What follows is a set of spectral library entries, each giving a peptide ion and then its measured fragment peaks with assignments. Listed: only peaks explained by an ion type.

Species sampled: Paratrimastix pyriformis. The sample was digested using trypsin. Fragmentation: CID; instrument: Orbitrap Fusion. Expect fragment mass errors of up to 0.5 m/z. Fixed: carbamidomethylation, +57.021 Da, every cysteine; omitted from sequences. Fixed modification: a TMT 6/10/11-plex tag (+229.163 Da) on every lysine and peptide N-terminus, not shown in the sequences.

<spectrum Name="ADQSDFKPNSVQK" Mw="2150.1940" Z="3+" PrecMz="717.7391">
<msms>
<pt mass_to_charge="273.26" rel="2" label="a1"/>
<pt mass_to_charge="301.28" rel="3" label="b1"/>
<pt mass_to_charge="376.34" rel="6" label="y1"/>
<pt mass_to_charge="416.29" rel="22" label="b2"/>
<pt mass_to_charge="417.20" rel="5" label="b2 13C"/>
<pt mass_to_charge="504.38" rel="8" label="y2"/>
<pt mass_to_charge="544.20" rel="3" label="b3"/>
<pt mass_to_charge="603.46" rel="5" label="y3"/>
<pt mass_to_charge="612.08" rel="12" label="y12-H2O³⁺ or y12-NH3³⁺"/>
<pt mass_to_charge="626.07" rel="54" label="b7²⁺"/>
<pt mass_to_charge="630.15" rel="6" label="y7²⁺"/>
<pt mass_to_charge="674.33" rel="3" label="b8²⁺"/>
<pt mass_to_charge="690.39" rel="5" label="y4"/>
<pt mass_to_charge="703.72" rel="100" label="y8²⁺"/>
<pt mass_to_charge="712.10" rel="10" label="precursor-H2O³⁺"/>
<pt mass_to_charge="731.66" rel="6" label="b9²⁺"/>
<pt mass_to_charge="746.34" rel="42" label="b5"/>
<pt mass_to_charge="747.46" rel="22" label="b5 13C"/>
<pt mass_to_charge="859.94" rel="9" label="y11-NH3²⁺ or y11-H2O²⁺"/>
<pt mass_to_charge="868.90" rel="31" label="y11²⁺"/>
<pt mass_to_charge="888.83" rel="8" label="b12²⁺"/>
<pt mass_to_charge="893.33" rel="3" label="b6"/>
<pt mass_to_charge="901.53" rel="30" label="y6"/>
<pt mass_to_charge="902.56" rel="20" label="y6 13C"/>
<pt mass_to_charge="926.40" rel="10" label="y12²⁺"/>
</msms>
</spectrum>
Confidence: near certain

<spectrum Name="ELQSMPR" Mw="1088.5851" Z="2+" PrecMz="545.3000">
<msms>
<pt mass_to_charge="158.15" rel="4" label="y1-NH3"/>
<pt mass_to_charge="175.11" rel="12" label="y1"/>
<pt mass_to_charge="255.18" rel="49" label="y2-NH3"/>
<pt mass_to_charge="272.20" rel="18" label="y2"/>
<pt mass_to_charge="331.30" rel="13" label="a1"/>
<pt mass_to_charge="359.25" rel="39" label="b1"/>
<pt mass_to_charge="403.22" rel="9" label="y3"/>
<pt mass_to_charge="444.45" rel="11" label="a2"/>
<pt mass_to_charge="472.26" rel="26" label="b2 or y4-H2O"/>
<pt mass_to_charge="490.35" rel="16" label="y4"/>
<pt mass_to_charge="536.36" rel="73" label="precursor-H2O²⁺"/>
<pt mass_to_charge="600.31" rel="30" label="b3"/>
<pt mass_to_charge="618.27" rel="21" label="y5"/>
<pt mass_to_charge="669.48" rel="12" label="b4-H2O"/>
<pt mass_to_charge="687.41" rel="52" label="b4"/>
<pt mass_to_charge="731.40" rel="58" label="y6"/>
<pt mass_to_charge="790.48" rel="22" label="a5"/>
<pt mass_to_charge="800.39" rel="33" label="b5-H2O"/>
<pt mass_to_charge="818.45" rel="100" label="b5"/>
</msms>
</spectrum>
Confidence: near certain

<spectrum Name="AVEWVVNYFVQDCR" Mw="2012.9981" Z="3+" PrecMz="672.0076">
<msms>
<pt mass_to_charge="335.18" rel="20" label="y2"/>
<pt mass_to_charge="408.00" rel="15" label="b5²⁺"/>
<pt mass_to_charge="450.26" rel="15" label="y3"/>
<pt mass_to_charge="457.36" rel="31" label="b6²⁺"/>
<pt mass_to_charge="494.21" rel="9" label="y7²⁺"/>
<pt mass_to_charge="514.67" rel="18" label="b7²⁺"/>
<pt mass_to_charge="529.19" rel="6" label="b3"/>
<pt mass_to_charge="551.53" rel="14" label="y8²⁺"/>
<pt mass_to_charge="578.13" rel="28" label="y4"/>
<pt mass_to_charge="596.17" rel="100" label="b8²⁺"/>
<pt mass_to_charge="600.98" rel="13" label="y9²⁺"/>
<pt mass_to_charge="814.48" rel="22" label="b5"/>
<pt mass_to_charge="824.49" rel="24" label="y6"/>
<pt mass_to_charge="840.40" rel="4" label="b12²⁺"/>
<pt mass_to_charge="913.42" rel="11" label="b6"/>
<pt mass_to_charge="987.68" rel="8" label="y7"/>
<pt mass_to_charge="1027.60" rel="5" label="b7"/>
<pt mass_to_charge="1101.43" rel="9" label="y8"/>
<pt mass_to_charge="1190.80" rel="6" label="b8"/>
</msms>
</spectrum>
Confidence: near certain

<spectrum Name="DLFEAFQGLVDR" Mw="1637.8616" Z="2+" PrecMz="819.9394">
<msms>
<pt mass_to_charge="458.26" rel="47" label="b2"/>
<pt mass_to_charge="559.24" rel="42" label="y5"/>
<pt mass_to_charge="577.34" rel="65" label="a3"/>
<pt mass_to_charge="605.36" rel="60" label="b3"/>
<pt mass_to_charge="734.37" rel="100" label="b4"/>
<pt mass_to_charge="787.42" rel="29" label="b5-H2O"/>
<pt mass_to_charge="805.24" rel="37" label="b5"/>
<pt mass_to_charge="810.75" rel="39" label="precursor-H2O²⁺"/>
<pt mass_to_charge="834.42" rel="42" label="y7"/>
<pt mass_to_charge="888.38" rel="36" label="y8-NH3"/>
<pt mass_to_charge="905.43" rel="95" label="y8"/>
<pt mass_to_charge="952.59" rel="49" label="b6"/>
<pt mass_to_charge="1034.70" rel="42" label="y9"/>
<pt mass_to_charge="1080.58" rel="38" label="b7"/>
<pt mass_to_charge="1081.47" rel="24" label="b7 13C"/>
<pt mass_to_charge="1137.68" rel="31" label="b8"/>
<pt mass_to_charge="1181.71" rel="62" label="y10"/>
<pt mass_to_charge="1250.82" rel="26" label="b9"/>
<pt mass_to_charge="1294.90" rel="46" label="y11"/>
<pt mass_to_charge="1464.93" rel="90" label="b11"/>
</msms>
</spectrum>
Confidence: near certain

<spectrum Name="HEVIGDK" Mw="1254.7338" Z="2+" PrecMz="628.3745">
<msms>
<pt mass_to_charge="339.35" rel="8" label="a1"/>
<pt mass_to_charge="359.21" rel="4" label="y1-NH3"/>
<pt mass_to_charge="367.25" rel="28" label="b1"/>
<pt mass_to_charge="376.28" rel="100" label="y1"/>
<pt mass_to_charge="377.30" rel="3" label="y1 13C"/>
<pt mass_to_charge="468.32" rel="4" label="a2"/>
<pt mass_to_charge="473.25" rel="5" label="y2-H2O"/>
<pt mass_to_charge="491.34" rel="7" label="y2"/>
<pt mass_to_charge="496.23" rel="45" label="b2"/>
<pt mass_to_charge="548.28" rel="37" label="y3"/>
<pt mass_to_charge="549.33" rel="8" label="y3 13C"/>
<pt mass_to_charge="567.26" rel="3" label="a3"/>
<pt mass_to_charge="595.38" rel="39" label="b3"/>
<pt mass_to_charge="619.27" rel="26" label="precursor-H2O²⁺"/>
<pt mass_to_charge="661.31" rel="47" label="y4"/>
<pt mass_to_charge="708.33" rel="29" label="b4"/>
<pt mass_to_charge="760.55" rel="48" label="y5"/>
<pt mass_to_charge="765.30" rel="9" label="b5"/>
<pt mass_to_charge="871.47" rel="6" label="y6-H2O"/>
<pt mass_to_charge="880.59" rel="89" label="b6"/>
<pt mass_to_charge="889.57" rel="49" label="y6"/>
</msms>
</spectrum>
Confidence: near certain

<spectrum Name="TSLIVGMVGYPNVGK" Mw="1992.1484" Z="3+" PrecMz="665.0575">
<msms>
<pt mass_to_charge="372.22" rel="38" label="y5²⁺ or b5²⁺"/>
<pt mass_to_charge="376.26" rel="20" label="y1"/>
<pt mass_to_charge="433.35" rel="39" label="y2"/>
<pt mass_to_charge="434.38" rel="7" label="y2 13C"/>
<pt mass_to_charge="453.96" rel="13" label="y6²⁺"/>
<pt mass_to_charge="466.41" rel="19" label="b7²⁺"/>
<pt mass_to_charge="515.97" rel="46" label="b8²⁺"/>
<pt mass_to_charge="532.22" rel="14" label="y8²⁺ or y3"/>
<pt mass_to_charge="544.56" rel="100" label="b9²⁺"/>
<pt mass_to_charge="625.66" rel="31" label="y10²⁺ or b10²⁺"/>
<pt mass_to_charge="644.53" rel="13" label="b4"/>
<pt mass_to_charge="646.36" rel="13" label="y4"/>
<pt mass_to_charge="647.50" rel="5" label="y4 13C"/>
<pt mass_to_charge="743.47" rel="92" label="y5 or b5"/>
<pt mass_to_charge="781.23" rel="56" label="b13²⁺"/>
<pt mass_to_charge="800.70" rel="23" label="b14-H2O²⁺ or b6"/>
<pt mass_to_charge="906.50" rel="7" label="y6"/>
<pt mass_to_charge="907.43" rel="4" label="y6 13C"/>
<pt mass_to_charge="931.48" rel="8" label="b7"/>
<pt mass_to_charge="963.54" rel="17" label="y7"/>
<pt mass_to_charge="964.63" rel="10" label="y7 13C"/>
<pt mass_to_charge="1030.62" rel="6" label="b8"/>
<pt mass_to_charge="1031.54" rel="4" label="b8 13C"/>
<pt mass_to_charge="1087.73" rel="14" label="b9"/>
<pt mass_to_charge="1250.83" rel="12" label="b10 or y10"/>
</msms>
</spectrum>
Confidence: near certain